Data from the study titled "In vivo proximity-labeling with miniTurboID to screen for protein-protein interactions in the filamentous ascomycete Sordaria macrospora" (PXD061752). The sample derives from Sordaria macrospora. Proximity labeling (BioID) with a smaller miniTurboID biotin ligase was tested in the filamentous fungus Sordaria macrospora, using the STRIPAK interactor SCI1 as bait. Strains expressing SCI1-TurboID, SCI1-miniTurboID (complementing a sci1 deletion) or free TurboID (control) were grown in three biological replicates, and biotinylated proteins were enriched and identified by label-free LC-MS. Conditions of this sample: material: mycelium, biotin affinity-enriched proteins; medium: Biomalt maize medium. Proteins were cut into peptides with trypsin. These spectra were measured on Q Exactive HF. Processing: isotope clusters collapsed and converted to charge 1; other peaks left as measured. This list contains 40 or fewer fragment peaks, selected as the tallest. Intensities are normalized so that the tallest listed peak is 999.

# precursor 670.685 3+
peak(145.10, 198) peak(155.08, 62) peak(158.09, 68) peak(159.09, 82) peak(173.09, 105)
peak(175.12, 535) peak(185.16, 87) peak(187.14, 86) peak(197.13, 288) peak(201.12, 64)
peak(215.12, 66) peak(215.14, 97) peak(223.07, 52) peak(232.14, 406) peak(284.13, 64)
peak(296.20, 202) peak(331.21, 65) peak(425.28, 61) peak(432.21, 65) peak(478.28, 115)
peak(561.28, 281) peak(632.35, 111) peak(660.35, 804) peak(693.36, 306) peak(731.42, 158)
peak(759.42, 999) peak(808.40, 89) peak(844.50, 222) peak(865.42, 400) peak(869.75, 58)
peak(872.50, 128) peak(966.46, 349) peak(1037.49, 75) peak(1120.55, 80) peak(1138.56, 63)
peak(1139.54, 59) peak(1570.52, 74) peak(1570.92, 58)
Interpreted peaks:
  145.10 internal TA-CO
  155.08 internal TA-H2O
  158.09 y1-NH3
  173.09 internal TA
  175.12 y1
  187.14 internal IT-CO
  197.13 internal IT-H2O
  215.12 y2-NH3
  215.14 internal IT
  232.14 y2
  331.21 y3
  478.28 y4
  561.28 b5
  632.35 a6
  660.35 b6
  693.36 y6
  731.42 a7
  759.42 b7
  808.40 y7
  865.42 y8
  872.50 b8
  966.46 y9
  1037.49 y10
  1120.55 y11-H2O
  1138.56 y11
What it could be:
1. RGEAFVVITATGDNTFVGR	very high, 99%
Molecular formula: C88H140N26O28
Explained intensity: 84%
Bond coverage: 13 of 18
Taxon: Sordaria macrospora
Neutral mass: 2009.033 Da
Order not fixed by the main ion series: R1-F5, N14-T15